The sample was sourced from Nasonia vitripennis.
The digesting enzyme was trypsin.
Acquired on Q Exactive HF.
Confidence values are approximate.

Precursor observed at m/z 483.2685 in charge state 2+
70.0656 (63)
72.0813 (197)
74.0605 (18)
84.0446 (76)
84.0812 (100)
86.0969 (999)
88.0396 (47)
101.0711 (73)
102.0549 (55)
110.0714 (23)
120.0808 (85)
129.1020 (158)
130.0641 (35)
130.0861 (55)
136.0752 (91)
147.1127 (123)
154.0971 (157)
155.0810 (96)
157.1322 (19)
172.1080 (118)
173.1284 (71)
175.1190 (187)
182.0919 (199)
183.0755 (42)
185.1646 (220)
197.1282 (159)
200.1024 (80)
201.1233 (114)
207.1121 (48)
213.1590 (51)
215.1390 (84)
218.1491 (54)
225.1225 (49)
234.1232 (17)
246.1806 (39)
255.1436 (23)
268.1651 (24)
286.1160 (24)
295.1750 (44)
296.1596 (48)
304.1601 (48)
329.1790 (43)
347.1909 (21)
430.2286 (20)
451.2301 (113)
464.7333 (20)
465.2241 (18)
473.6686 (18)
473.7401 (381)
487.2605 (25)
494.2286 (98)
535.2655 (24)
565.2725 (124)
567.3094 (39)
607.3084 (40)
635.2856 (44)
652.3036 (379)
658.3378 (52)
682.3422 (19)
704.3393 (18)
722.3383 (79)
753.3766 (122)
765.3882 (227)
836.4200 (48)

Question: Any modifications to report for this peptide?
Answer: No reportable modification.

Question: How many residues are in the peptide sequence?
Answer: The peptide has 9 residues.

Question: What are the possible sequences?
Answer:
  VLADGTYVK (secure, 99%)

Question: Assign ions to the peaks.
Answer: V immonium at 72.0813; T immonium at 74.0605; K-NH3 immonium at 84.0812; L/I immonium at 86.0969; D immonium at 88.0396; y1-H2O at 129.1020; y1-NH3 at 130.0861; Y immonium at 136.0752; y1 at 147.1127; a2 at 185.1646; b2 at 213.1590; y2 at 246.1806; y5 at 567.3094; y6 at 682.3422; y7 at 753.3766
Further peaks fit a co-eluting peptide: QALSNFER, 2+, precursor 482.75. Ions: y1 at 175.1190; b2 at 200.1024; y2 at 304.1601; y3 at 451.2301; y4 at 565.2725; y5 at 652.3036; y6 at 765.3882; y7 at 836.4200